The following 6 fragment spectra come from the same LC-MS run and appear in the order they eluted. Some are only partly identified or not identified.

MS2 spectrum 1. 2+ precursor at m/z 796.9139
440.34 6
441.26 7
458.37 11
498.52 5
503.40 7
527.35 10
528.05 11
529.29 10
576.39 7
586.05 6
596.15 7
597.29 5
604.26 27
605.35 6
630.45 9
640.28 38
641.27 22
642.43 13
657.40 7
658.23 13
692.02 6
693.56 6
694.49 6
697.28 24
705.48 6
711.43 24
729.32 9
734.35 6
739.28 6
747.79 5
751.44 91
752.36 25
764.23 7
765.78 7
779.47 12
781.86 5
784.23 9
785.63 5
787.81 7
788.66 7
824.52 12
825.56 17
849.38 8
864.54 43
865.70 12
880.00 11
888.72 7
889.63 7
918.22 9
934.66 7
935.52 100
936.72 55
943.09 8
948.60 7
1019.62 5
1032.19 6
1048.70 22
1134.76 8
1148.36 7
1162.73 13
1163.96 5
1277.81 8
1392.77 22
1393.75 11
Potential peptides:
- SIN[+0.9840]DNIAIFTEVQK - near certain
Mods: deamidation on N3; Share of listed intensity explained: 62%
Fragment ions:
440.34 6 n/a
441.26 7 n/a
458.37 11 n/a
498.52 5 n/a
503.40 7 y4
527.35 10 b5-H2O
528.05 11 n/a
529.29 10 n/a
576.39 7 n/a
586.05 6 n/a
596.15 7 n/a
597.29 5 n/a
604.26 27 y5
605.35 6 y5 M+1
630.45 9 a6 or y11-H2O++
640.28 38 b6-H2O
641.27 22 n/a
642.43 13 n/a
657.40 7 n/a
658.23 13 b6
692.02 6 n/a
693.56 6 n/a
694.49 6 n/a
697.28 24 n/a
705.48 6 n/a
711.43 24 b7-H2O
729.32 9 b7
734.35 6 y6-NH3
739.28 6 n/a
747.79 5 n/a
751.44 91 y6
752.36 25 y6 M+1
764.23 7 n/a
765.78 7 n/a
779.47 12 n/a
781.86 5 n/a
784.23 9 n/a
785.63 5 n/a
787.81 7 n/a
788.66 7 n/a
824.52 12 b8-H2O
825.56 17 n/a
849.38 8 n/a
864.54 43 y7
865.70 12 y7 M+1
880.00 11 n/a
888.72 7 n/a
889.63 7 n/a
918.22 9 n/a
934.66 7 n/a
935.52 100 y8
936.72 55 y8 M+1
943.09 8 n/a
948.60 7 n/a
1019.62 5 n/a
1032.19 6 n/a
1048.70 22 y9
1134.76 8 n/a
1148.36 7 n/a
1162.73 13 y10
1163.96 5 n/a
1277.81 8 y11
1392.77 22 y12
1393.75 11 y12 M+1

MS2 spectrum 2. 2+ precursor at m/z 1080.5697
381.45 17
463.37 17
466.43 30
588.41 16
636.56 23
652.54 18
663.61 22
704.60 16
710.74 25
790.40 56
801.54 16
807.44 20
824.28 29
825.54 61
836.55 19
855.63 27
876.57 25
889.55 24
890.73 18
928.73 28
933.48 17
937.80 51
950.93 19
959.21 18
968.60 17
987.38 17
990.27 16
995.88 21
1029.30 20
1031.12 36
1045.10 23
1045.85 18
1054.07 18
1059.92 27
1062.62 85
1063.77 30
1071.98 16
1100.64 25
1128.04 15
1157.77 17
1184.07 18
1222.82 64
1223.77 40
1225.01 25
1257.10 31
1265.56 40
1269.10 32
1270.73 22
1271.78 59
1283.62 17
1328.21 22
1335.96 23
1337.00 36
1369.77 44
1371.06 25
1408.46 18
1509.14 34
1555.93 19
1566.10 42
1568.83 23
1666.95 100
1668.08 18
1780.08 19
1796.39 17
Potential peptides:
- VGSHITGGDIYGIVSEN[+0.9840]SLIK - toss-up
Fragment ions:
381.45 17 b4
463.37 17 n/a
466.43 30 a5
588.41 16 n/a
636.56 23 n/a
652.54 18 b7
663.61 22 n/a
704.60 16 y6
710.74 25 n/a
790.40 56 n/a
801.54 16 n/a
807.44 20 n/a
824.28 29 b9
825.54 61 n/a
836.55 19 n/a
855.63 27 n/a
876.57 25 n/a
889.55 24 n/a
890.73 18 n/a
928.73 28 n/a
933.48 17 n/a
937.80 51 b10
950.93 19 n/a
959.21 18 y18++
968.60 17 n/a
987.38 17 n/a
990.27 16 n/a
995.88 21 n/a
1029.30 20 n/a
1031.12 36 y20++
1045.10 23 n/a
1045.85 18 n/a
1054.07 18 n/a
1059.92 27 n/a
1062.62 85 n/a
1063.77 30 n/a
1071.98 16 parent-H2O++
1100.64 25 b11
1128.04 15 n/a
1157.77 17 b12
1184.07 18 n/a
1222.82 64 n/a
1223.77 40 y11
1225.01 25 n/a
1257.10 31 n/a
1265.56 40 n/a
1269.10 32 n/a
1270.73 22 b13
1271.78 59 n/a
1283.62 17 n/a
1328.21 22 n/a
1335.96 23 n/a
1337.00 36 y12
1369.77 44 b14
1371.06 25 n/a
1408.46 18 n/a
1509.14 34 y14
1555.93 19 n/a
1566.10 42 y15
1568.83 23 n/a
1666.95 100 y16
1668.08 18 y16 M+1
1780.08 19 y17
1796.39 17 n/a

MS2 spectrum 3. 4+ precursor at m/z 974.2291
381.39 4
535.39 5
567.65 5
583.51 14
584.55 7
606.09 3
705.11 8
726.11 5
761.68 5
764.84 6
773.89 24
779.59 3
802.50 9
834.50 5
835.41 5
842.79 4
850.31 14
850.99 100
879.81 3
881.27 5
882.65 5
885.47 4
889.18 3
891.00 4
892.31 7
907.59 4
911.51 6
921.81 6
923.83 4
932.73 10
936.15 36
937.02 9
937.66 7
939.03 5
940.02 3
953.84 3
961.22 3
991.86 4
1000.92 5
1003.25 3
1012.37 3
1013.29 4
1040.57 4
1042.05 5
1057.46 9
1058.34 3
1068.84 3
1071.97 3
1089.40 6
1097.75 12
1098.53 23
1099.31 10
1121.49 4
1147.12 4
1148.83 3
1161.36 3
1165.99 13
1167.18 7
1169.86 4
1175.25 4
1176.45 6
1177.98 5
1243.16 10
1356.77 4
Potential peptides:
- SEGTFGIHVAENPSIQLLEGNPGPPADPDGGPRPQ[+0.9840]ADR - toss-up
- SEGTFGIHVAENPSIQLLEGNPGPPADPDGGPRPQADR picked at isotope +1 - long shot
The extra dalton could be deamidation or an isotope peak.
Fragment ions for the leading candidate:
381.39 4 n/a
535.39 5 n/a
567.65 5 n/a
583.51 14 n/a
584.55 7 n/a
606.09 3 n/a
705.11 8 n/a
726.11 5 n/a
761.68 5 n/a
764.84 6 n/a
773.89 24 y15++
779.59 3 n/a
802.50 9 y16++
834.50 5 n/a
835.41 5 n/a
842.79 4 n/a
850.31 14 n/a
850.99 100 y17++
879.81 3 n/a
881.27 5 n/a
882.65 5 n/a
885.47 4 n/a
889.18 3 n/a
891.00 4 n/a
892.31 7 n/a
907.59 4 n/a
911.51 6 n/a
921.81 6 n/a
923.83 4 n/a
932.73 10 n/a
936.15 36 y19++
937.02 9 n/a
937.66 7 n/a
939.03 5 n/a
940.02 3 n/a
953.84 3 n/a
961.22 3 n/a
991.86 4 n/a
1000.92 5 y20++
1003.25 3 n/a
1012.37 3 n/a
1013.29 4 n/a
1040.57 4 b20++
1042.05 5 n/a
1057.46 9 y21++
1058.34 3 n/a
1068.84 3 n/a
1071.97 3 n/a
1089.40 6 n/a
1097.75 12 b21++
1098.53 23 n/a
1099.31 10 n/a
1121.49 4 n/a
1147.12 4 n/a
1148.83 3 n/a
1161.36 3 n/a
1165.99 13 b23-H2O++ or b23-NH3++
1167.18 7 n/a
1169.86 4 n/a
1175.25 4 n/a
1176.45 6 n/a
1177.98 5 n/a
1243.16 10 n/a
1356.77 4 n/a

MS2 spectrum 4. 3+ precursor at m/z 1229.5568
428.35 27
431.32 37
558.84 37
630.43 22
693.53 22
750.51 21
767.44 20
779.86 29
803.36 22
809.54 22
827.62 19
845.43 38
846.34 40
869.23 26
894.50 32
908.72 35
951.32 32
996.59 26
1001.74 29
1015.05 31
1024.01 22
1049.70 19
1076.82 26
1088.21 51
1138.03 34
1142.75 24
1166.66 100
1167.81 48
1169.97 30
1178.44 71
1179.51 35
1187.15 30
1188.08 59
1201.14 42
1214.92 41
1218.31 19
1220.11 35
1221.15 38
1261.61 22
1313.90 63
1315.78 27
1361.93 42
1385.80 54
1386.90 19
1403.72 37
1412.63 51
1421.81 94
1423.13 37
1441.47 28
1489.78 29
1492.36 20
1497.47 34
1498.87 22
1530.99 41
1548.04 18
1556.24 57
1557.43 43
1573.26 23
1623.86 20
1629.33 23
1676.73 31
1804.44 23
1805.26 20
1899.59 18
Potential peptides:
- KPGAGDTAFPGTGGFSATFDYQQAFGNSTGGFDGQAR picked at isotope +1 - long shot
- KPGAGDTAFPGTGGFSATFDYQQAFGN[+0.9840]STGGFDGQAR - long shot
- KPGAGDTAFPGTGGFSATFDYQ[+0.9840]QAFGNSTGGFDGQAR - long shot
- KPGAGDTAFPGTGGFSATFDYQQ[+0.9840]AFGNSTGGFDGQAR - long shot
Fragment ions for the leading candidate:
428.35 27 n/a
431.32 37 y4
558.84 37 n/a
630.43 22 n/a
693.53 22 y6
750.51 21 y7
767.44 20 n/a
779.86 29 n/a
803.36 22 n/a
809.54 22 n/a
827.62 19 b9-H2O
845.43 38 b9
846.34 40 n/a
869.23 26 n/a
894.50 32 n/a
908.72 35 y9
951.32 32 n/a
996.59 26 n/a
1001.74 29 n/a
1015.05 31 n/a
1024.01 22 n/a
1049.70 19 n/a
1076.82 26 n/a
1088.21 51 n/a
1138.03 34 n/a
1142.75 24 b23-H2O++
1166.66 100 y12
1167.81 48 y12 M+1
1169.97 30 n/a
1178.44 71 b24-H2O++
1179.51 35 n/a
1187.15 30 b24++
1188.08 59 n/a
1201.14 42 n/a
1214.92 41 b14
1218.31 19 n/a
1220.11 35 n/a
1221.15 38 n/a
1261.61 22 n/a
1313.90 63 y13
1315.78 27 n/a
1361.93 42 b15
1385.80 54 n/a
1386.90 19 n/a
1403.72 37 n/a
1412.63 51 n/a
1421.81 94 n/a
1423.13 37 n/a
1441.47 28 n/a
1489.78 29 n/a
1492.36 20 n/a
1497.47 34 b31++
1498.87 22 n/a
1530.99 41 n/a
1548.04 18 n/a
1556.24 57 n/a
1557.43 43 n/a
1573.26 23 n/a
1623.86 20 y16-NH3
1629.33 23 n/a
1676.73 31 n/a
1804.44 23 n/a
1805.26 20 n/a
1899.59 18 n/a

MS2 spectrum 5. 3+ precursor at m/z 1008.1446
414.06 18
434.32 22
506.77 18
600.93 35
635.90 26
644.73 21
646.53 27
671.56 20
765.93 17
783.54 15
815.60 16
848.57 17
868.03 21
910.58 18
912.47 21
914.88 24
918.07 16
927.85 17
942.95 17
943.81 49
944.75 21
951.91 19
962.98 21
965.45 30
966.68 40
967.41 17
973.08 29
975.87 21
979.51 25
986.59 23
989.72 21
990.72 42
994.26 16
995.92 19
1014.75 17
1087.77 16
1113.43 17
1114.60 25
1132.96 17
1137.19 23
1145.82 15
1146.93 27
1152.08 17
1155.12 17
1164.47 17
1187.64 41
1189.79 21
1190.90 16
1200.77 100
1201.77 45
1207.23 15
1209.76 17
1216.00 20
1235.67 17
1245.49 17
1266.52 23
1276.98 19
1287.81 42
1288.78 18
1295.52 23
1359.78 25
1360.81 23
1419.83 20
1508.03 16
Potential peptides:
- SLEQEDQEDITAFDLSPDNEVLVTASR picked at isotope +1 - likely
- SLEQEDQEDITAFDLSPDN[+0.9840]EVLVTASR - long shot
The extra dalton could be deamidation or an isotope peak.
Fragment ions for the leading candidate:
414.06 18 n/a
434.32 22 y4
506.77 18 n/a
600.93 35 y11++
635.90 26 n/a
644.73 21 n/a
646.53 27 y6
671.56 20 n/a
765.93 17 n/a
783.54 15 n/a
815.60 16 n/a
848.57 17 n/a
868.03 21 n/a
910.58 18 n/a
912.47 21 n/a
914.88 24 n/a
918.07 16 y17++
927.85 17 n/a
942.95 17 n/a
943.81 49 n/a
944.75 21 n/a
951.91 19 n/a
962.98 21 n/a
965.45 30 n/a
966.68 40 n/a
967.41 17 n/a
973.08 29 n/a
975.87 21 n/a
979.51 25 n/a
986.59 23 n/a
989.72 21 n/a
990.72 42 n/a
994.26 16 n/a
995.92 19 n/a
1014.75 17 n/a
1087.77 16 y20-H2O++
1113.43 17 n/a
1114.60 25 n/a
1132.96 17 n/a
1137.19 23 n/a
1145.82 15 n/a
1146.93 27 n/a
1152.08 17 n/a
1155.12 17 n/a
1164.47 17 n/a
1187.64 41 b10
1189.79 21 n/a
1190.90 16 n/a
1200.77 100 y11
1201.77 45 y11 M+1
1207.23 15 n/a
1209.76 17 n/a
1216.00 20 n/a
1235.67 17 n/a
1245.49 17 b22++
1266.52 23 n/a
1276.98 19 n/a
1287.81 42 y12
1288.78 18 n/a
1295.52 23 n/a
1359.78 25 b12
1360.81 23 b12 M+1
1419.83 20 n/a
1508.03 16 n/a

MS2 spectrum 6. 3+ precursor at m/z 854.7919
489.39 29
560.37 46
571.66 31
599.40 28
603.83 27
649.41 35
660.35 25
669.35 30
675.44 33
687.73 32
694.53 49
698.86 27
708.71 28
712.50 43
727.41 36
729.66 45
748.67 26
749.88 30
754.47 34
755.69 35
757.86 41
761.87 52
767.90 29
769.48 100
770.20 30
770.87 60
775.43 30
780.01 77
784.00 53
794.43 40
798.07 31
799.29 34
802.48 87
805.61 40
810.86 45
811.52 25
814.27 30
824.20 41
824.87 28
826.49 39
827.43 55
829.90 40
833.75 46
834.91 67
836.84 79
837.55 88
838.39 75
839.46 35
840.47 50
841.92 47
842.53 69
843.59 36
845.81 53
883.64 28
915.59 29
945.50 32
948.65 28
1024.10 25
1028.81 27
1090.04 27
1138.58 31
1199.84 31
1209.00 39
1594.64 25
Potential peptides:
- LSALDTSESSFTPLVVIELAQDVK - very likely
Mods: none; Share of listed intensity explained: 17%; Specificity: one end was not made by the enzyme
Fragment ions:
489.39 29 y4
560.37 46 y5
571.66 31 n/a
599.40 28 n/a
603.83 27 n/a
649.41 35 n/a
660.35 25 n/a
669.35 30 n/a
675.44 33 n/a
687.73 32 n/a
694.53 49 n/a
698.86 27 n/a
708.71 28 n/a
712.50 43 n/a
727.41 36 n/a
729.66 45 n/a
748.67 26 n/a
749.88 30 n/a
754.47 34 n/a
755.69 35 n/a
757.86 41 n/a
761.87 52 n/a
767.90 29 n/a
769.48 100 n/a
770.20 30 n/a
770.87 60 n/a
775.43 30 n/a
780.01 77 n/a
784.00 53 n/a
794.43 40 n/a
798.07 31 n/a
799.29 34 n/a
802.48 87 y7
805.61 40 n/a
810.86 45 n/a
811.52 25 n/a
814.27 30 n/a
824.20 41 n/a
824.87 28 b16++
826.49 39 n/a
827.43 55 n/a
829.90 40 y15++
833.75 46 n/a
834.91 67 n/a
836.84 79 n/a
837.55 88 n/a
838.39 75 n/a
839.46 35 n/a
840.47 50 n/a
841.92 47 n/a
842.53 69 n/a
843.59 36 n/a
845.81 53 n/a
883.64 28 n/a
915.59 29 y8
945.50 32 b18++
948.65 28 n/a
1024.10 25 n/a
1028.81 27 b20-H2O++
1090.04 27 y20++
1138.58 31 b11
1199.84 31 b23-H2O++
1209.00 39 b23++
1594.64 25 n/a

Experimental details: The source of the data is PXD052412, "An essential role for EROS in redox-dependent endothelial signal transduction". organism=Homo sapiens. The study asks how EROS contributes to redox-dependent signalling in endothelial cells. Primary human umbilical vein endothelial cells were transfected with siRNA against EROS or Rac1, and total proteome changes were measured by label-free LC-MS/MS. Recorded for this sample: strain: HUVEC; material: cells. Proteins were proteolysed with trypsin. Fragmentation by CID; spectra measured on LTQ Orbitrap Elite. Expect fragment mass errors of up to 0.5 m/z.